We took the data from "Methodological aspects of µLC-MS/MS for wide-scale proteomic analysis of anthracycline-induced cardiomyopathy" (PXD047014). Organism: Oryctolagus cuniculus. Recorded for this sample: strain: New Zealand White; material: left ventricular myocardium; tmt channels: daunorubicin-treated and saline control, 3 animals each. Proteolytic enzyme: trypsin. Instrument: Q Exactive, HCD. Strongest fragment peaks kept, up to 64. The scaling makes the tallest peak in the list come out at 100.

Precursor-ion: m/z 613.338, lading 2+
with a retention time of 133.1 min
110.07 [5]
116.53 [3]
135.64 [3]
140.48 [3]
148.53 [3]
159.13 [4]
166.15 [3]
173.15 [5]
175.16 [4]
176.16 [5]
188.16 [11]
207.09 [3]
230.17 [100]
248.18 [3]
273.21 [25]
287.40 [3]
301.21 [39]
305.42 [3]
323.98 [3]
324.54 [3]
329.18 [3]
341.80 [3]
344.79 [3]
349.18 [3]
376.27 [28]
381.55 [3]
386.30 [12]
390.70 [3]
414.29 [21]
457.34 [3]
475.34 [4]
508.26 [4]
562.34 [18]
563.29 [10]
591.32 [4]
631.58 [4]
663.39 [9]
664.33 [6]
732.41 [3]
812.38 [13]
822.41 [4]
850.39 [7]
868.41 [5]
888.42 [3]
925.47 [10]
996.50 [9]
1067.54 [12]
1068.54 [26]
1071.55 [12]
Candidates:
1. [TMT6plex]-ALC[Methylthio]TGEK[TMT6plex] | fairly confident, 95%
Modified residues: a TMT 6/10/11-plex tag on the N-terminus, methylthio (MMTS) blocking on C3 and a TMT 6/10/11-plex tag on K7
Chemical formula: C46[13C]8H94N10[15N]2O15S2
Monoisotopic mass: 1224.6612 Da
Share of listed intensity explained: 64%
Neutral mass: 1224.661 Da
Assigned peaks:
| m/z | ion |
|---|---|
| 376.27 | y1 |
| 562.34 | y3 |
| 663.39 | y4 |
| 812.38 | y5 |
| 925.47 | y6 |
| 301.21 | b1 |
| 414.29 | b2 |
| 563.29 | b3 |
| 664.33 | b4 |
| 850.39 | b6 |
| 273.21 | a1 |
| 386.30 | a2 |
| 822.41 | a6 |
| 230.17 | intact tag |